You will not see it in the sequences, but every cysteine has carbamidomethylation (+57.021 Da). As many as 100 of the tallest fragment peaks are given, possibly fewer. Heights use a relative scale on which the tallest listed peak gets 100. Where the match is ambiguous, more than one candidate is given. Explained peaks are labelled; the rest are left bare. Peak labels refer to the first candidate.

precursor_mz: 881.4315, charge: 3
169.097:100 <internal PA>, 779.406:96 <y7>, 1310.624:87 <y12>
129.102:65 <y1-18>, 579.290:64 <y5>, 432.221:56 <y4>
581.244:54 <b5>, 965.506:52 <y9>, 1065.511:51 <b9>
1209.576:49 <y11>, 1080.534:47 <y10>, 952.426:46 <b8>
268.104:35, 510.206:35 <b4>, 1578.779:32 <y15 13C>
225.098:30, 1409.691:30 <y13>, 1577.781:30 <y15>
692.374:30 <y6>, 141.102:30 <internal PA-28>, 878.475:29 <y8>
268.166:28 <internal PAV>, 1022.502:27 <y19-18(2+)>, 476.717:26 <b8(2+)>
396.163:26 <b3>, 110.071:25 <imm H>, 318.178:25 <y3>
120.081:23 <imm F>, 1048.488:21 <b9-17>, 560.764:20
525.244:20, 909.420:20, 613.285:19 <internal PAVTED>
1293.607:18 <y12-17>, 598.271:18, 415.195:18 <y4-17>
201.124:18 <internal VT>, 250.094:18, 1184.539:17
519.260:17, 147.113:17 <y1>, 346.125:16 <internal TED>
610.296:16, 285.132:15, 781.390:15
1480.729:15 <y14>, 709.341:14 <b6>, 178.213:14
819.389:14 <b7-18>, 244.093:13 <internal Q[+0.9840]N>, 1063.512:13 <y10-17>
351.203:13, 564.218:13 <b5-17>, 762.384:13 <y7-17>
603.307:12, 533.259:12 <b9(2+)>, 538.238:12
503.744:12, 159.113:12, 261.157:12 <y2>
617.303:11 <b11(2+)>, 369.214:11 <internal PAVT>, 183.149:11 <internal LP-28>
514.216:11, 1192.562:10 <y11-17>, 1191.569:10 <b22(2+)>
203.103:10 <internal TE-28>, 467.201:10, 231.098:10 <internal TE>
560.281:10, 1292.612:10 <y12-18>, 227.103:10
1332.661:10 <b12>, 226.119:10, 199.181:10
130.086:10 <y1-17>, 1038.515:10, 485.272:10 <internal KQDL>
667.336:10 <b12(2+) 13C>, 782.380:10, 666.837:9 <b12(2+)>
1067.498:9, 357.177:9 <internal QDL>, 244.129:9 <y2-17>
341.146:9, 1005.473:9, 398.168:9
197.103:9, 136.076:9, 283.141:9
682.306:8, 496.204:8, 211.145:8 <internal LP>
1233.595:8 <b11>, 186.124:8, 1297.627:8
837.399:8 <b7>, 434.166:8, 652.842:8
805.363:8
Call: [+42.0106]-SHQ[+0.9840]NAKQDLPAVTEDSVSLFNGNK, probability 60%; [+42.0106]-SHQN[+0.9840]AKQDLPAVTEDSVSLFNGNK, probability 40%
Observed mass: 2641.273 Da

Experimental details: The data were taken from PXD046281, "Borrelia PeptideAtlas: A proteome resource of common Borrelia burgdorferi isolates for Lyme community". The specimen is from Borreliella burgdorferi. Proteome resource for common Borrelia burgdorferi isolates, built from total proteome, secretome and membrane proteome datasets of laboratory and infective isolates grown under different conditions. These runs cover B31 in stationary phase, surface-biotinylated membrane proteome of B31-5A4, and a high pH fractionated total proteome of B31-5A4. Sample conditions: run type: fraction series; strain: B31-5A4; extract: total proteome, high pH reversed-phase fractionation; fraction: fraction 14.